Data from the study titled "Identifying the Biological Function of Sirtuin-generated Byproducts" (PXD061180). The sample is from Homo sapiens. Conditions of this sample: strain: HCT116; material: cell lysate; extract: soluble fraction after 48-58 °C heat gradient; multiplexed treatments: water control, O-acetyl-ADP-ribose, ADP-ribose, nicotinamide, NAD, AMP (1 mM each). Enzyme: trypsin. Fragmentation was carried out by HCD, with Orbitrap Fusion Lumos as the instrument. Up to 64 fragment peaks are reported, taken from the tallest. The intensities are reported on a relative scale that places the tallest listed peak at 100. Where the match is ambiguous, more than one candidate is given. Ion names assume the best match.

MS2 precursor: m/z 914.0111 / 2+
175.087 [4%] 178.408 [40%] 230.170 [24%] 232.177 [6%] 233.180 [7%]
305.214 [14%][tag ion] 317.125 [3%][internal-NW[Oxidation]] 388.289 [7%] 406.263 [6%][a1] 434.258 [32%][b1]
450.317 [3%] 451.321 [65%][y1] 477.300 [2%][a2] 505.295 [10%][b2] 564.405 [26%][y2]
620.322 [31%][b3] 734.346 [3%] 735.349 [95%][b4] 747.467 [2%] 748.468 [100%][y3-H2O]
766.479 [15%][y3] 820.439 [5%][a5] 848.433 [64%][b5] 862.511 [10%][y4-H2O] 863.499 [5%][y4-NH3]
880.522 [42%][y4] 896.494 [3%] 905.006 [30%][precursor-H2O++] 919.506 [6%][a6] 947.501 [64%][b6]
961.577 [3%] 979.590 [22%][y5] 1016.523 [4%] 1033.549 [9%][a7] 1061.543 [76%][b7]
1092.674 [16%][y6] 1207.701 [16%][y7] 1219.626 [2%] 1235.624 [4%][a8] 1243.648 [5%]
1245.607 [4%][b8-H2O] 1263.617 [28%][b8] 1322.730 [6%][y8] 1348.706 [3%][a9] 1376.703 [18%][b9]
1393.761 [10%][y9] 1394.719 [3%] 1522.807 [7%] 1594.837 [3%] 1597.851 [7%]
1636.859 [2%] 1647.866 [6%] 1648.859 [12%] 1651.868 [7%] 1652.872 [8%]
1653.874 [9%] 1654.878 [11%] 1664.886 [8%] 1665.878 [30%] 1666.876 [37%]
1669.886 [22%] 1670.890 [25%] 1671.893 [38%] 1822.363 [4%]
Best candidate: [TMTpro]-EADDIVNW[Oxidation]LK[TMTpro] - probable, 90%
Modified residues: a TMTpro tag on the N-terminus, oxidation on W8 and a TMTpro tag on K10
Precursor error: +0.3 ppm
Intensity explained: 70%
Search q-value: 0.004
From protein: Protein disulfide-isomerase (P4HB, P07237)
Organism: Homo sapiens
Residues the ladder does not order: none